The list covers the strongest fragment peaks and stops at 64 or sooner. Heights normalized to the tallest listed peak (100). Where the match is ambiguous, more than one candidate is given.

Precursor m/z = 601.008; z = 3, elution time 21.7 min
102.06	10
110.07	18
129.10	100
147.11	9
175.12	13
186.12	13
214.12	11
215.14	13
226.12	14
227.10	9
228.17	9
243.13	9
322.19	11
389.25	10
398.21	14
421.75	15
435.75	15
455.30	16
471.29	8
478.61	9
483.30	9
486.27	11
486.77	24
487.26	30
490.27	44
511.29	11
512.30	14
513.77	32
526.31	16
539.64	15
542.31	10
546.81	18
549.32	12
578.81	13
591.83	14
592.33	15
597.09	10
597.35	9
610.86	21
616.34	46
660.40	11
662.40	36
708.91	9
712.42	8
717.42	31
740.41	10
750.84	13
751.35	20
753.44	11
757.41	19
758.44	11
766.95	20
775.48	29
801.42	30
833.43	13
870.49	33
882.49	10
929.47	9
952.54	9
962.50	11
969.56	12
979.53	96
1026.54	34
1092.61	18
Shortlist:
1. IAHLNLLPQGQPERSK: 0.99
Chemical formula: C79H133N25O23; Matched intensity: 33%; Backbone bonds with an ion: 8 of 15; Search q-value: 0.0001; Source protein: 4Fe-4S ferredoxin iron-sulfur binding domain protein (Amuc_0984, B2UQS8); Observed mass: 1800.002 Da
Interpreted peaks: 102.06 is immonium E; 110.07 is immonium H; 129.10 is y1-H2O; 147.11 is y1; 322.19 is b3; 513.77 is y9++; 539.64 is y14+++; 549.32 is b5; 616.34 is y5; 662.40 is b6; 740.41 is y13++; 775.48 is b7; 801.42 is y7; 1026.54 is y9

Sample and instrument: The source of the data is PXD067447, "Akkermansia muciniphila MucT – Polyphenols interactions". This one is from Akkermansia muciniphila ATCC BAA-835. Conditions of this sample: strain: MucT (ATCC BAA-835); material: cells; medium: basal medium; treatment: vehicle control; time: 21 h. Enzyme used for proteolysis: trypsin. Fragment spectra were generated by HCD and measured on Orbitrap Exploris 480.